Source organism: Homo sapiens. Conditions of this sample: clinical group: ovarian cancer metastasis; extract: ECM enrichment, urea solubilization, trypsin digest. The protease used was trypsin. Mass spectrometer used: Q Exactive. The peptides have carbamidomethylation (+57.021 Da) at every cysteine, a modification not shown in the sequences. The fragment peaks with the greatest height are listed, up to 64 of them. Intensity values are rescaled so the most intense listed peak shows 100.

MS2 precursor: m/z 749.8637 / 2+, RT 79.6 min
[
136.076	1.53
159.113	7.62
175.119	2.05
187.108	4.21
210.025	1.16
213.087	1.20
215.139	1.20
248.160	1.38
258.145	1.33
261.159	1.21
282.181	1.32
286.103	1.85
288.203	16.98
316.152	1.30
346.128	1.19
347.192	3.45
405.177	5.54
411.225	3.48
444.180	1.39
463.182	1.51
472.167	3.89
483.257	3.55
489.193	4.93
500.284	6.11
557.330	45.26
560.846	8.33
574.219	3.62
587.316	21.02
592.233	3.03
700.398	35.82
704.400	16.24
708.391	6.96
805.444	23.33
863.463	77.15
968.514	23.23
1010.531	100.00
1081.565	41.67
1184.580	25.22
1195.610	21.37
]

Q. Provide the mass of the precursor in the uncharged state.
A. 1497.713 Da, obtained as 2 × (m/z − 1.00728).

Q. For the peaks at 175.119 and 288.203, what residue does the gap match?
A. The step is 113.084; leucine or isoleucine (L/I) has residue mass 113.084 and matches it.

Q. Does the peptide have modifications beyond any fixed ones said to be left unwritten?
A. No, nothing to report.

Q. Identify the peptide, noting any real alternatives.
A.
#1 SSENAFYLSPDIR (prob. 99%)

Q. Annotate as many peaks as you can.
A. imm Y at 136.076, y1+ at 175.119, internal PD at 213.087, b3-H2O+ at 286.103, y2+ at 288.203, b5-NH3+ at 472.167, y4-NH3+ at 483.257, b5+ at 489.193, y4+ at 500.284, y5+ at 587.316, y6+ at 700.398, y7+ at 863.463, y8+ at 1010.531, y9+ at 1081.565, y10+ at 1195.610

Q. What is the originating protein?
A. Collagen alpha-3(VI) chain (COL6A3, P12111), residues 2821 to 2833.